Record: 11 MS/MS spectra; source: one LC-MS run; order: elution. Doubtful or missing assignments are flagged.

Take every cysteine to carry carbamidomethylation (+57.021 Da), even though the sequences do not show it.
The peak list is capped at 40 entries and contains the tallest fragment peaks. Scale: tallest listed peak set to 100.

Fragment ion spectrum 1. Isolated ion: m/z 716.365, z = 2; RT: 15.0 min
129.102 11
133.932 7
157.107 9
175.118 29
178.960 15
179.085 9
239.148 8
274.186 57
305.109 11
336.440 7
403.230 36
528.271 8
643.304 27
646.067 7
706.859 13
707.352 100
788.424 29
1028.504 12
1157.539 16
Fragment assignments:
175.12	y(1)
274.19	y(2)
403.23	y(3)
788.42	y(7)
528.27	b(4)
643.30	b(5)
1028.50	b(9)
1157.54	b(10)
157.11	y(1)-H2O
706.86	precursor-H2O²⁺
707.35	precursor-NH3²⁺
Call: RLEEDAKADEVR as its M+1 isotope - 0.90
Explained intensity: 82%; Bonds covered: 5 of 11; Protein match: Uncharacterized protein (PSYICH_LOCUS8518, A0A9P0GG61); Protein positions: 610-621

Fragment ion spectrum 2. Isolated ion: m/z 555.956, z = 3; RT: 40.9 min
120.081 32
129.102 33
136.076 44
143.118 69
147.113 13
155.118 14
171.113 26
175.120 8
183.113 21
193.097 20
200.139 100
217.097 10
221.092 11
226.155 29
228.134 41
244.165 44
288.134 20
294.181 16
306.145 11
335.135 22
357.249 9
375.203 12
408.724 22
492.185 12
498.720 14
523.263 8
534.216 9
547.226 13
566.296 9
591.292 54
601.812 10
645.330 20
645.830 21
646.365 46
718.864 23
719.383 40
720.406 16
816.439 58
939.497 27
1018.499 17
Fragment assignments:
175.12	y(1)
591.29	y(5)
719.38	y(6)
816.44	y(7)
408.72	y(7)²⁺
1018.50	y(9)
566.30	y(10)²⁺
601.81	y(11)²⁺
645.33	y(12)²⁺
718.86	y(13)²⁺
228.13	b(2)
375.20	b(3)
200.14	a(2)
226.16	internal PK
288.13	internal FSA-H2O
306.15	internal FSA
120.08	immonium F
645.83	y(12)²⁺+i
Call: NLFSAISDPKPMTSR as its M+2 isotope - 0.99
Explained intensity: 52%; Bonds covered: 9 of 14; Protein match: L-lactate dehydrogenase (PSYICH_LOCUS23, A0A9P0CCN5); Protein positions: 7-21

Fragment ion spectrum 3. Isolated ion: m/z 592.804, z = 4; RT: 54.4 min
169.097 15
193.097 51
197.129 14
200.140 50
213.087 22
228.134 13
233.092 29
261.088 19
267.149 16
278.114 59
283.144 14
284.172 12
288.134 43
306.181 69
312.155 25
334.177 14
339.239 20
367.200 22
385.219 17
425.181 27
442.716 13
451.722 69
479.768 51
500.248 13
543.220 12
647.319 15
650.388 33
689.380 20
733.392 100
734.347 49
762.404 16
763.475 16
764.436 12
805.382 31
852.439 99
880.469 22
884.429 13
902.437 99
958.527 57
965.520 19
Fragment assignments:
284.17	y(2)
385.22	y(3)
500.25	y(4)
647.32	y(5)
734.35	y(6)
805.38	y(7)
902.44	y(8)
451.72	y(8)²⁺
278.11	b(2)
425.18	b(3)
267.15	y(2)-NH3
884.43	y(8)-H2O
442.72	y(8)-H2O²⁺
261.09	b(2)-NH3
312.16	internal PDV
339.24	internal PLK
650.39	internal PLKPDV
Call: YNFYNPLKPDVLPASFDTHK as its M+2 isotope - 0.90
Explained intensity: 40%; Bonds covered: 9 of 19; Protein match: PDZ and LIM domain protein Zasp (PSYICH_LOCUS8488, A0A9P0CZ39); Protein positions: 711-730

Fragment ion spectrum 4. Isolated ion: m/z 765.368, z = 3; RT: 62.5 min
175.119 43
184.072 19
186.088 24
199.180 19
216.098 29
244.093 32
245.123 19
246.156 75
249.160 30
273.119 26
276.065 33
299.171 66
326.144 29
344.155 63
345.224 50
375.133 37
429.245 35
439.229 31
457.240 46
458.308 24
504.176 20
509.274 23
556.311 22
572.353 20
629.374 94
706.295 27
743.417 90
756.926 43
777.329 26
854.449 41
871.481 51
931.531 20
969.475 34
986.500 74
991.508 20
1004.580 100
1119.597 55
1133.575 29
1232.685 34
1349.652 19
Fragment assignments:
175.12	y(1)
246.16	y(2)
345.22	y(3)
458.31	y(4)
572.35	y(5)
629.37	y(6)
743.42	y(7)
871.48	y(8)
986.50	y(9)
1133.58	y(10)
1349.65	y(12)
273.12	b(4)
344.16	b(5)
457.24	b(6)
556.31	b(7)
854.45	y(8)-NH3
969.48	y(9)-NH3
184.07	b(3)-H2O
326.14	b(5)-H2O
439.23	b(6)-H2O
245.12	a(4)
429.25	a(6)
216.10	internal SGA
244.09	internal DQ
276.07	internal CD
375.13	internal VCD
504.18	internal CDID
Call: GSGAAIVCDIDTFDQNGNLVAR as its M+1 isotope - 0.99
Explained intensity: 69%; Bonds covered: 15 of 21; Protein match: Peroxisomal multifunctional enzyme type 2 (PSYICH_LOCUS8535, A0A9P0GF57); Protein positions: 419-440

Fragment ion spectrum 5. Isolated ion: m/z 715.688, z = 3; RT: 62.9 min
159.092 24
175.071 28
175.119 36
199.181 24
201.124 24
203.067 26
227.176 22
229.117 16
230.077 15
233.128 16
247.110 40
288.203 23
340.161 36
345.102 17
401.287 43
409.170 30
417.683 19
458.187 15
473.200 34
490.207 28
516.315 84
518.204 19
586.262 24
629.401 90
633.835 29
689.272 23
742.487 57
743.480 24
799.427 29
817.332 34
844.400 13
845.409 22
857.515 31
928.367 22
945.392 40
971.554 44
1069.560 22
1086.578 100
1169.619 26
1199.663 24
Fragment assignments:
175.12	y(1)
288.20	y(2)
401.29	y(3)
516.32	y(4)
629.40	y(5)
742.49	y(6)
857.52	y(7)
971.55	y(8)
1086.58	y(9)
1199.66	y(10)
203.07	b(2)
689.27	b(6)
817.33	b(7)
409.17	b(7)²⁺
945.39	b(8)
473.20	b(8)²⁺
1069.56	y(9)-NH3
928.37	b(8)-NH3
175.07	a(2)
199.18	internal LI-CO
201.12	internal ID-CO
227.18	internal LI
229.12	internal ID
230.08	internal DN
345.10	internal DND
458.19	internal IDND
Call: DSDKNEQQIDNDLIDIIR as its M+1 isotope - 0.99
Explained intensity: 73%; Bonds covered: 13 of 17; Protein match: Cysteine proteinase (PSYICH_LOCUS10992, A0A9P0D6J4); Protein positions: 420-437

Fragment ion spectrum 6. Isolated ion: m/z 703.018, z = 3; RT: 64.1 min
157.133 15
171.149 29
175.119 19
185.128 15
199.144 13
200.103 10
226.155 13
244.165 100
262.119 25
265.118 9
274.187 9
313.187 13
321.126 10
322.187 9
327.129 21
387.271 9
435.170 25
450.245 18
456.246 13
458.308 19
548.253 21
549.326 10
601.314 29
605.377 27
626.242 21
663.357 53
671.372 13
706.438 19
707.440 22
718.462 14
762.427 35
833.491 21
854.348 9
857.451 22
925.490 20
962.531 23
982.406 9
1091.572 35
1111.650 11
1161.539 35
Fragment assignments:
175.12	y(1)
322.19	y(2)
450.25	y(3)
663.36	y(5)
762.43	y(6)
925.49	y(7)
199.14	b(2)
171.15	a(2)
313.19	internal VNV
327.13	internal PDN
626.24	internal PDNPSD
Call: VVPDNPSDIDQYVNVQFR as its M+2 isotope - 0.90
Explained intensity: 30%; Bonds covered: 7 of 17; Protein match: DUF4806 domain-containing protein (PSYICH_LOCUS15768, A0A9P0GH87); Protein positions: 19-36

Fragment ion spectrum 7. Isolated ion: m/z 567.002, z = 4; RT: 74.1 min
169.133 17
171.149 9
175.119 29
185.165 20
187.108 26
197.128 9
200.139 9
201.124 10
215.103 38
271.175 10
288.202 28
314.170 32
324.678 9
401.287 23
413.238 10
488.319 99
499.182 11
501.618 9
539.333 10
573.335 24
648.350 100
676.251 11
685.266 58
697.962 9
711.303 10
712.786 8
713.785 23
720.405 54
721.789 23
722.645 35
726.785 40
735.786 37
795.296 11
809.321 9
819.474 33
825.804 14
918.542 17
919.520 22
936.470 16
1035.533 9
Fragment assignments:
175.12	y(1)
288.20	y(2)
401.29	y(3)
488.32	y(4)
648.35	y(5)
324.68	y(5)²⁺
711.30	y(12)²⁺
271.18	y(2)-NH3
Call: VGECVEAVDLGSDTFCSLIR, carrying a calcium ion in place of two protons (+37.947 Da) at an undetermined site - 0.40

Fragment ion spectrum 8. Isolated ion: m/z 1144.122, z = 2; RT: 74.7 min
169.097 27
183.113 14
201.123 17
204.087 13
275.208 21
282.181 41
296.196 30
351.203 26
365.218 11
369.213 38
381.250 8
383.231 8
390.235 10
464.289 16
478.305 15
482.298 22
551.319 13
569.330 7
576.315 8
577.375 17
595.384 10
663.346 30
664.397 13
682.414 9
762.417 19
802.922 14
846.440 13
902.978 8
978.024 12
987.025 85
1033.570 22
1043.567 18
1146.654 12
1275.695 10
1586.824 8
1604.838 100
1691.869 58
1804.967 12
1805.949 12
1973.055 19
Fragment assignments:
275.21	y(2)
390.24	y(3)
576.32	y(4)
663.35	y(5)
762.42	y(6)
1033.57	y(9)
1146.65	y(10)
1275.70	y(11)
1604.84	y(14)
802.92	y(14)²⁺
1691.87	y(15)
846.44	y(15)²⁺
1804.97	y(16)
902.98	y(16)²⁺
1973.06	y(18)
987.03	y(18)²⁺
1043.57	y(19)²⁺
201.12	b(2)
482.30	b(5)
595.38	b(6)
682.41	b(7)
1586.82	y(14)-H2O
978.02	y(18)-H2O²⁺
183.11	b(2)-H2O
296.20	b(3)-H2O
464.29	b(5)-H2O
577.38	b(6)-H2O
664.40	b(7)-H2O
169.10	internal PA
282.18	internal LPA
369.21	internal PALS
383.23	internal TLPA
Call: VTLPALSPTMELGTIVSWDKK as its M+1 isotope - 0.99
Explained intensity: 88%; Bonds covered: 13 of 20; Protein match: dihydrolipoyllysine-residue acetyltransferase (PSYICH_LOCUS13433, A0A9P0D801); Protein positions: 75-95

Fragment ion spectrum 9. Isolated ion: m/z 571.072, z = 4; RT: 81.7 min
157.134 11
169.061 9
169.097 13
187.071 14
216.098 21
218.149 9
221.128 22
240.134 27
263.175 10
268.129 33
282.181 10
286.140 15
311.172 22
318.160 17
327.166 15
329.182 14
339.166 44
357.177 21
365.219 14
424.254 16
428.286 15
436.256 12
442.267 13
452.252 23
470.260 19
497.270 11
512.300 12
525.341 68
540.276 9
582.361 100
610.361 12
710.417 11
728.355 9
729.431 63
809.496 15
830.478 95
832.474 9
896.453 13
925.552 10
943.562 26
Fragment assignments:
365.22	y(3)
240.13	y(4)²⁺
329.18	b(3)
311.17	b(3)-H2O
Call: NITMKLAPGVNYRVEINAFK as its M+3 isotope - 0.30

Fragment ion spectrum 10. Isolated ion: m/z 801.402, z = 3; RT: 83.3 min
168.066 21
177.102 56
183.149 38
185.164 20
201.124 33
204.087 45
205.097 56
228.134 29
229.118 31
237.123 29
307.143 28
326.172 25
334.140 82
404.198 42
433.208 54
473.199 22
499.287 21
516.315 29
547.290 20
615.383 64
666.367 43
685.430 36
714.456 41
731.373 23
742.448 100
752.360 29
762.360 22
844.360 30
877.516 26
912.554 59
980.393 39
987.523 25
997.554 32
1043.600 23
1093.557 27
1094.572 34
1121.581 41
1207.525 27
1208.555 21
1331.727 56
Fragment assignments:
516.32	y(4)
615.38	y(5)
714.46	y(6)
877.52	y(7)
1121.58	y(9)
1331.73	y(11)
666.37	y(11)²⁺
205.10	b(2)
334.14	b(3)
433.21	b(4)
499.29	y(4)-NH3
177.10	a(2)
326.17	internal PID
Call: GFEVIYMTEPIDEYVVQQLK as its M+1 isotope - 0.90
Explained intensity: 40%; Bonds covered: 9 of 19; Protein match: Heat shock protein 83 (PSYICH_LOCUS6108, A0A9P0GD21); Protein positions: 502-521

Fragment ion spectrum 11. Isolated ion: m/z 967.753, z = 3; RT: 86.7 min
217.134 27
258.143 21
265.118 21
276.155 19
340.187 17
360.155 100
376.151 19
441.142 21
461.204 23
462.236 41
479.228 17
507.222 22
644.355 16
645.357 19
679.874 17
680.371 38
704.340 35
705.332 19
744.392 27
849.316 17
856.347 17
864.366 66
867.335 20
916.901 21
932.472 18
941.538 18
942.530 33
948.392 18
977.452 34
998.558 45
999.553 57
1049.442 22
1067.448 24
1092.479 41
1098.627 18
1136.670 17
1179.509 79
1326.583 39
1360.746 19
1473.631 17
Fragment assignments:
276.16	y(2)
462.24	y(3)
704.34	y(5)
864.37	y(6)
977.45	y(7)
1092.48	y(8)
1179.51	y(9)
1326.58	y(10)
1473.63	y(11)
916.90	y(14)²⁺
867.34	b(7)
1067.45	b(9)
258.14	y(2)-H2O
376.15	b(3)-H2O
849.32	b(7)-H2O
948.39	b(8)-H2O
1049.44	b(9)-H2O
265.12	a(2)
360.16	internal PFD
461.20	internal TPFD
507.22	internal PFDF
Call: EYTEESQVTPFDFFSDLCNQWEK as its M+2 isotope - 0.99
Explained intensity: 60%; Bonds covered: 11 of 22; Protein match: Epimerase family protein SDR39U1 (PSYICH_LOCUS15132, A0A9P0DBH0); Protein positions: 132-154

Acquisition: The sample was prepared from Psylliodes chrysocephalus. Sample details: material: whole body, adult females (pool of 4). Proteolysis was carried out with trypsin. For these measurements the instrument was Q Exactive and fragmentation was done by HCD.